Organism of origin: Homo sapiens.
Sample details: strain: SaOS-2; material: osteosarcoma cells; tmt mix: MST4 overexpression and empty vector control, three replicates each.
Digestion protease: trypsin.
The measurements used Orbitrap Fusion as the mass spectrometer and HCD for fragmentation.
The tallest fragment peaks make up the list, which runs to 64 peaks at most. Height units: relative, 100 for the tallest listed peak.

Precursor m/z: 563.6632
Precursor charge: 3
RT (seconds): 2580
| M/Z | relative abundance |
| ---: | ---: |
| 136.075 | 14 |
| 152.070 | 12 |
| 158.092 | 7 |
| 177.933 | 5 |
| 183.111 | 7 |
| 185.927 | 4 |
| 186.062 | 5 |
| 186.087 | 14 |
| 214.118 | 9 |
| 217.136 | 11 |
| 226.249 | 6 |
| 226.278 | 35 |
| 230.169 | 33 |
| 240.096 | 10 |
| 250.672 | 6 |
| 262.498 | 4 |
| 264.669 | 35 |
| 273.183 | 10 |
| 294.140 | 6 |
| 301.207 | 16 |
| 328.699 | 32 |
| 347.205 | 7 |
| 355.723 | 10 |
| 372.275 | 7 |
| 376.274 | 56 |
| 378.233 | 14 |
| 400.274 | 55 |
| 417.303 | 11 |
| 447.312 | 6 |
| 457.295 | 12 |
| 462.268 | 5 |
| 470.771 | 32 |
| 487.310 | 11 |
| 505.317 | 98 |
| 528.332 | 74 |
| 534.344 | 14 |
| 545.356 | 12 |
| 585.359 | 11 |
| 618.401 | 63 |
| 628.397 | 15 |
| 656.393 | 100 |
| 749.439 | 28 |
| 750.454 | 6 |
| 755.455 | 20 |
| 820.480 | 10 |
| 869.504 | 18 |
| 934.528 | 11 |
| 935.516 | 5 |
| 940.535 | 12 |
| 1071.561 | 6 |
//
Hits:
* (tmt)-AVQQVNAMIEK(tmt) (high)
Mods: a TMT 6/10/11-plex tag on the N-terminus and a TMT 6/10/11-plex tag on K11; Calculated mass: 1687.9697 Da; Precursor error: -1.1 ppm; Bond coverage: 10 of 10; Organism: Homo sapiens
Identified fragments:
| m/z | ion |
|---|---|
| 158.092 | internal NA-CO |
| 186.087 | internal NA |
| 214.118 | internal VN |
| 230.169 | tag ion |
| 301.207 | b(1) |
| 372.275 | a(2) |
| 376.274 | y(1) |
| 400.274 | b(2) |
| 487.310 | y(2)-H2O |
| 505.317 | y(2) |
| 528.332 | b(3) |
| 618.401 | y(3) |
| 628.397 | a(4) |
| 656.393 | b(4) |
| 749.439 | y(4) |
| 755.455 | b(5) |
| 820.480 | y(5) |
| 869.504 | b(6) |
| 934.528 | y(6) |
| 940.535 | b(7) |